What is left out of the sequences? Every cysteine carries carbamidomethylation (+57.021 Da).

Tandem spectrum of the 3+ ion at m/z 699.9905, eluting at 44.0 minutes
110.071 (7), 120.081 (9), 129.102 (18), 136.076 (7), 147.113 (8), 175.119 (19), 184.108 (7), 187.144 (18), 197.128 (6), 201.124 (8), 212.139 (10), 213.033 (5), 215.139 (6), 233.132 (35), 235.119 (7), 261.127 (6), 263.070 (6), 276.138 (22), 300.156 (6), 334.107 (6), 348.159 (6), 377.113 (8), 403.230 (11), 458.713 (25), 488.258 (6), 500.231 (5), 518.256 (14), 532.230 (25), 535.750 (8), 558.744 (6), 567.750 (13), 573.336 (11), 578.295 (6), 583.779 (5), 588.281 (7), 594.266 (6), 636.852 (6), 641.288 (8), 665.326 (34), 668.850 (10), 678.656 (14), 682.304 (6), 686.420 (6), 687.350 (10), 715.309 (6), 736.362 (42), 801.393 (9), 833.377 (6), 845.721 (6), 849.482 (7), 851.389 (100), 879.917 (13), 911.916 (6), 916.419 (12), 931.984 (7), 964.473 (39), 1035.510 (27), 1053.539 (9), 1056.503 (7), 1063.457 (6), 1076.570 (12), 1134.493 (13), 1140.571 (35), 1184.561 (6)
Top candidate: M(+15.99)KPAGSVNDM(+15.99)ALDAFDLDR 99%
Mods: oxidation on M1 and oxidation on M10 | Calculated monoisotopic mass: 2096.9507 Da | Cleavages seen: 13 of 18 | Protein match: Ena/VASP-like protein (EVL, Q9UI08) | Organism: Homo sapiens
Peak labels:
120.081,Imm-F
175.119,y1
212.139,b2-CH4SO
263.070,int(DM(+15.99))
276.138,b2
300.156,int(ALD)
334.107,int(DM(+15.99)A)
377.113,int(NDM(+15.99))
403.230,y3
458.713,b9++
518.256,y4
532.230,b10++
558.744,b11-H2O++
567.750,b11++
588.281,b6
665.326,y5
678.656,precursor-CH4SO+++
687.350,b7
736.362,y6
801.393,b8
833.377,y7-H2O
851.389,y7
879.917,y17-CH4SO++
911.916,y17++
916.419,b9
964.473,y8
1035.510,y9
1063.457,b10
1134.493,b11
Probable co-eluting peptide: M(+15.99)ISGM(+15.99)YLGEIVR/2 at m/z 700.85, with b2 261.127, b3 348.159, y5 573.336, y6 686.420, y7 849.482, y9 1053.539, y10 1140.571

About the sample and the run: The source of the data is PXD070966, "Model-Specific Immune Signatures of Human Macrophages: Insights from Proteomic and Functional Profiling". Sample from Homo sapiens. Sample conditions: material: PBMC-derived macrophages; treatment: untreated; time: 48 h; medium: RPMI-1640 with 5% human serum and M-CSF. The digest was prepared with trypsin. Instrument: Orbitrap Exploris 480, HCD.